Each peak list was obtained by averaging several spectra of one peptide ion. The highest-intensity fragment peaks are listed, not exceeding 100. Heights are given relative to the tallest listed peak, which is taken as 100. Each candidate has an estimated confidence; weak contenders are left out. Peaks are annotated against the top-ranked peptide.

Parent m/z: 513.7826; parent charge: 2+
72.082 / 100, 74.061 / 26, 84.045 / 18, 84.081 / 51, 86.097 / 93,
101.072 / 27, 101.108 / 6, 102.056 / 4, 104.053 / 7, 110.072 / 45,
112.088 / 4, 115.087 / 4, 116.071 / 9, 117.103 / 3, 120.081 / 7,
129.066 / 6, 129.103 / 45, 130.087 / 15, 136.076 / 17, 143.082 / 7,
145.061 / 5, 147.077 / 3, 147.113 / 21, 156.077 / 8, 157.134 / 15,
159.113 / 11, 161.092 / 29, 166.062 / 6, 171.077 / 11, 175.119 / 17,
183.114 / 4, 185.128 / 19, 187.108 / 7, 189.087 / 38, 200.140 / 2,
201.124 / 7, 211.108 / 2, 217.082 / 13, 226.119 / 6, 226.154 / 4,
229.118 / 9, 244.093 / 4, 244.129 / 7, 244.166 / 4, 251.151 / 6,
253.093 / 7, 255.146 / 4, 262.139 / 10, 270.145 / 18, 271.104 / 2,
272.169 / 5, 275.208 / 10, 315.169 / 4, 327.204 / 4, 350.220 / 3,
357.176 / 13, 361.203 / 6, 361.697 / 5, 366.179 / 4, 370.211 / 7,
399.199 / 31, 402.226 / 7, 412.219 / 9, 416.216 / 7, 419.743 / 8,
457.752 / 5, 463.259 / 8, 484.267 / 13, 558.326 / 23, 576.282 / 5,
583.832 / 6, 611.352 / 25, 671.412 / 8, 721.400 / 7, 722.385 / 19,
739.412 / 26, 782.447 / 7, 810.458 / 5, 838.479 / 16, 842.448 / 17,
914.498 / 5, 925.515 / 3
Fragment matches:
* 72.082 = imm(V)
* 74.061 = a1
* 84.045 = imm(Q-NH3)
* 84.081 = imm(K-NH3)
* 86.097 = imm(L/I)
* 101.072 = imm(Q)
* 101.108 = imm(K)
* 110.072 = imm(H)
* 129.103 = y1-H2O
* 130.087 = y1-NH3
* 147.113 = y1
* 159.113 = int(SV-CO)
* 161.092 = a2
* 171.077 = b2-H2O
* 187.108 = int(SV)
* 189.087 = b2
* 244.129 = y2-H2O
* 251.151 = int(IH)
* 253.093 = int(HD)
* 262.139 = y2
* 270.145 = b3-H2O
* 315.169 = int(SVQ)
* 327.204 = int(VQV)
* 350.220 = int(VIH)
* 361.203 = y6-H2O++
* 361.697 = y6-NH3++
* 366.179 = int(IHD)
* 370.211 = y6++
* 399.199 = y3
* 416.216 = b4
* 419.743 = y7++
* 463.259 = y8++
* 611.352 = y5
* 721.400 = y6-H2O
* 722.385 = y6-NH3
* 739.412 = y6
* 838.479 = y7
* 925.515 = y8
Possible sequences:
1. TSVQVIHDK (confidence 0.99)
Monoisotopic mass: 1025.5506 Da | Share of listed intensity explained: 70% | Residues whose order the peaks leave open: V5-I6

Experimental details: Origin (species): Escherichia coli. Fragment ions were generated by HCD.